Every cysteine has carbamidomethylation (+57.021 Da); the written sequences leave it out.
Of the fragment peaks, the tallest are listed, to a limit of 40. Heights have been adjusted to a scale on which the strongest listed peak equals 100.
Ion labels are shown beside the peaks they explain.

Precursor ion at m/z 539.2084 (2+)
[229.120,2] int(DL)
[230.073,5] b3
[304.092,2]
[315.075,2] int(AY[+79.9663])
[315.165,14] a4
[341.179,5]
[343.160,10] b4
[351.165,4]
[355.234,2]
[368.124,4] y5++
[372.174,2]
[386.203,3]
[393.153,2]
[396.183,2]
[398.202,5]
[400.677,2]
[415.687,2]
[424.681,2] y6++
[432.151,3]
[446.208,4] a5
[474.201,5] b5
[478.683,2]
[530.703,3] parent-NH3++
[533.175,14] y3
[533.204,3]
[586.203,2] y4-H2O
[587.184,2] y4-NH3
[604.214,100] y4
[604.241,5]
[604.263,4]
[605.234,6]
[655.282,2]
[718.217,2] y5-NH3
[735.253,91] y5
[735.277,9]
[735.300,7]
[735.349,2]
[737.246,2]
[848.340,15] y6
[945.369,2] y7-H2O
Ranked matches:
1) GGDLMAY[+79.9663]DR, probability 0.99
Modifications: phosphorylation on Y7 | Monoisotopic mass: 1076.3998 Da | Explained intensity: 78% | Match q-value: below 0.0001 | Source protein: Heterogeneous nuclear ribonucleoprotein K (HNRNPK, P61978) | Protein's organism: Homo sapiens | Measured neutral mass: 1076.402 Da | Order taken from the database: G1-D3, Y7-R9

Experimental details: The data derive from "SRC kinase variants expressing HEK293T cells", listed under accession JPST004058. The biological material was derived from Homo sapiens. Recorded for this sample: strain: HEK293T; material: cell lysate; extract: TiO2 phosphopeptide enrichment. Digestion: trypsin.